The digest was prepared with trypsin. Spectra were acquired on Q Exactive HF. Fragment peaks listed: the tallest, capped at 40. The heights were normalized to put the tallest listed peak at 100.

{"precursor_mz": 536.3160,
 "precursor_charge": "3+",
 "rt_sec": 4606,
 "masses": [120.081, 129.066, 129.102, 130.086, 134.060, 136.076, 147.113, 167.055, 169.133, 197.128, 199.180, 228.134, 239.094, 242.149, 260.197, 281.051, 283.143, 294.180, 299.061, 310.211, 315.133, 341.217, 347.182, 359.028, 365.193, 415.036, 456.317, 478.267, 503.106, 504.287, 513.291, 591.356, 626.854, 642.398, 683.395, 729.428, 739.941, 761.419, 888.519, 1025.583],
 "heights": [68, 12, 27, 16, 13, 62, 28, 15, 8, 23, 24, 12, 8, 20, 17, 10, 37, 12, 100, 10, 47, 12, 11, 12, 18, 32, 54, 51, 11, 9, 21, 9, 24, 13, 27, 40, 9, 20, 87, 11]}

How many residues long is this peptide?
15 amino acid residues.

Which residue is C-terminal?
K (lysine).

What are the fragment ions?
147.113 = y1, 294.180 = y2, 478.267 = y4, 591.356 = y5, 888.519 = y8, 1025.583 = y9, 513.291 = y9²⁺, 626.854 = y11²⁺, 683.395 = y12²⁺, 739.941 = y13²⁺, 129.066 = b2, 242.149 = b3, 129.102 = y1-H2O, 130.086 = y1-NH3, 504.287 = y9-H2O²⁺, 341.217 = LIN internal, 365.193 = NIH internal, 120.081 = imm. F

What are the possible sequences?
1. GALINIHPSLLPSFK [99%]